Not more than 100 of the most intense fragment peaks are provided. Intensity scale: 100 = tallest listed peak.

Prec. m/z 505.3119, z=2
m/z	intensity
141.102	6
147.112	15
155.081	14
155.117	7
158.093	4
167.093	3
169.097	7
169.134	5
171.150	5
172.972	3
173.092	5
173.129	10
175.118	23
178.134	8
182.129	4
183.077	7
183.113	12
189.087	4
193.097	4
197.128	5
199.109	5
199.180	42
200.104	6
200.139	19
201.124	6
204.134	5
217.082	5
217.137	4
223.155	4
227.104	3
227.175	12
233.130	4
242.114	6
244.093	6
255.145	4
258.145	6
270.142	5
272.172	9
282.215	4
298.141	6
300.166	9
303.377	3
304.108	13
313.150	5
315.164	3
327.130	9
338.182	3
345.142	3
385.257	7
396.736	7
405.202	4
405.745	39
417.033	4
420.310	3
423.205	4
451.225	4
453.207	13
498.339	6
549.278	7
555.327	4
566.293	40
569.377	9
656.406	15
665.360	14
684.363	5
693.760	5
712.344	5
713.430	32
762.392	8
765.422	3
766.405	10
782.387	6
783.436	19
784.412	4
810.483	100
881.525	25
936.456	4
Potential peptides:
1. KAPGSALLPR: high, 99%
Elemental formula: C45H80N14O12; Precursor error: +1.2 ppm; Explained intensity: 53%; Bonds covered: 9 of 9; Protein: Spliceosome associated factor 3, U4/U6 recycling protein (SART3, A0ABI0NTJ2)
Peak labels:
y1	175.118
y2	272.172
y3	385.257
y4	498.339
y5	569.377
y6	656.406
y7	713.430
y8	810.483
y8 2+	405.745
y9	881.525
b2	200.139
y1-NH3	158.093
y2-NH3	255.145
y8-H2O 2+	396.736
b2-H2O	182.129
b2-NH3	183.113
internal-AP-CO	141.102
internal-PG	155.081
internal-AP	169.097
internal-LL-CO	199.180
internal-LL	227.175
internal-PGS	242.114
internal-APGS	313.150

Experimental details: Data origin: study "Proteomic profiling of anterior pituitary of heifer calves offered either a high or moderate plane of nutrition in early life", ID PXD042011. Biological source: Bos taurus. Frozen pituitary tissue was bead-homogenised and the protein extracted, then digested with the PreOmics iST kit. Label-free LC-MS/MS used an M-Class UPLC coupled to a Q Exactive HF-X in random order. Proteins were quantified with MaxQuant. Sample conditions: material: anterior pituitary; treatment: high plane of nutrition; time: 21 weeks of age. Digested with trypsin. Tandem mass spectra were obtained by HCD.